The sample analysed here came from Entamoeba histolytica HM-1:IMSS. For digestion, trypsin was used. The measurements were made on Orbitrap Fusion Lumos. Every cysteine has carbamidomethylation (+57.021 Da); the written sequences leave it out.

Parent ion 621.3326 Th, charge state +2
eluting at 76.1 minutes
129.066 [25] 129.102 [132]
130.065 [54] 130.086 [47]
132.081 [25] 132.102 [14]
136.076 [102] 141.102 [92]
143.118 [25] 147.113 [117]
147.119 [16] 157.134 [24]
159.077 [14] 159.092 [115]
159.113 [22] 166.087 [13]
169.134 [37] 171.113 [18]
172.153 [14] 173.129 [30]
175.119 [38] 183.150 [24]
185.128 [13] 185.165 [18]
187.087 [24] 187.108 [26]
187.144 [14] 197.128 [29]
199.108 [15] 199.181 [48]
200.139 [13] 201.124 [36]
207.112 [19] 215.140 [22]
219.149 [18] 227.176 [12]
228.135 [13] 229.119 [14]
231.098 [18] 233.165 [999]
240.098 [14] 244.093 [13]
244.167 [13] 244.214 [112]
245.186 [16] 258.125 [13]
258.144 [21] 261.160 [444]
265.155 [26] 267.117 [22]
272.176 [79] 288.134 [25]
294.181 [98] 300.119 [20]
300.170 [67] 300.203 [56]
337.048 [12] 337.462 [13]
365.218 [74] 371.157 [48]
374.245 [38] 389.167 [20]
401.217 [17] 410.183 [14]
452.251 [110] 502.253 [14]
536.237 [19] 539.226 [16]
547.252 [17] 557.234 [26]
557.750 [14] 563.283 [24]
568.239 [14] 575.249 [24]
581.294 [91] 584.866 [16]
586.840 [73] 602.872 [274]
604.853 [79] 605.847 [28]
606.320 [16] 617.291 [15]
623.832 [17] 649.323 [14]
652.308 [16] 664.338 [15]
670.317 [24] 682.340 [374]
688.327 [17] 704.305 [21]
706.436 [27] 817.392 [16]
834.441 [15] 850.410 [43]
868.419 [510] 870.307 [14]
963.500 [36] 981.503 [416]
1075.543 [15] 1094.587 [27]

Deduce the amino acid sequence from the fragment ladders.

Precursor (2+) at m/z 621.3326: neutral mass 1240.651 Da.

The y series goes from the C-terminus, and its starting value is water plus a proton (19.018):
y1 147.113: +128.095 = K
y2 294.181: +147.068 = F
y3 365.218: +71.037 = A
y4 452.251: +87.033 = S
y5 581.294: +129.043 = E
y6 682.340: +101.046 = T
y7 868.419: +186.079 = W
y8 981.503: +113.084 = L/I
y9 1094.587: +113.084 = L/I
From the last y ion to the intact peptide (MH+): 147.07 = F

Reading the b ions from the N-terminus, with a proton (1.007) as the start:
b2 261.160: +260.153 = a gap (could be F + L/I, in either order)
b3 374.245: +113.085 = L/I

The matched peptide reads FIIWTESAFK and has a calculated mass of 1240.649 Da. These steps cannot tell L from I.

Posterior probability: 99%
Annotated peaks:
y1-H2O+: 129.10
y1-NH3+: 130.09
y1+: 147.11
int SA: 159.08
immonium W: 159.09
int II-CO: 199.18
int II: 227.18
int TE: 231.10
a2+: 233.17
b2+: 261.16
int IW-CO: 272.18
int WT: 288.13
y2+: 294.18
int IW: 300.17
y3+: 365.22
b3+: 374.25
int TESA: 389.17
int IWT: 401.22
y4+: 452.25
y5-H2O+: 563.28
y5+: 581.29
y6+: 682.34
y7-H2O+: 850.41
y7+: 868.42
y8-H2O+: 963.50
y8+: 981.50
y9+: 1094.59